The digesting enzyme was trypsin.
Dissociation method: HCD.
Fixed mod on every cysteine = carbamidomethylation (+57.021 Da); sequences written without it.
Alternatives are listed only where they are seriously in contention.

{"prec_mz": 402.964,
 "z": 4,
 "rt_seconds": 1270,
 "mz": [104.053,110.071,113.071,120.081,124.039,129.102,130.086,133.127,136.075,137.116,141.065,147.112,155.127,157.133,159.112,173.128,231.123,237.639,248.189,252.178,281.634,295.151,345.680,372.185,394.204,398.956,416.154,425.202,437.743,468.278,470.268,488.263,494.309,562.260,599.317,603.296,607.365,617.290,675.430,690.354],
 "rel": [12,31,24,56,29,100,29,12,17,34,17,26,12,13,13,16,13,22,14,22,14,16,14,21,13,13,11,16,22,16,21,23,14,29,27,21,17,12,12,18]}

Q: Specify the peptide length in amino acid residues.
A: Peptide length = 13 residues.

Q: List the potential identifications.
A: KKDFDTALKHYDK, probability 99%

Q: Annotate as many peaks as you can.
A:
Imm-H	110.07
Imm-F	120.08
b2^2	129.10
y1-NH3	130.09
Imm-Y	136.08
y1	147.11
y4^2	281.63
y5^2	345.68
int. HYD	416.15
y3	425.20
y7^2	437.74
y8^2	488.26
y4	562.26
b5-NH3	617.29
y5	690.35

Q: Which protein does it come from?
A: Stress-induced-phosphoprotein 1 (STIP1, P31948), residues 238 to 250.

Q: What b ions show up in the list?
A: b2.

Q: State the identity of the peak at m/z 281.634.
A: m/z 281.634 is y4^2: the last 4 residues (HYDK), charge 2+.

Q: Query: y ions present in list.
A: y1, y3, y4, y5, y7 and y8.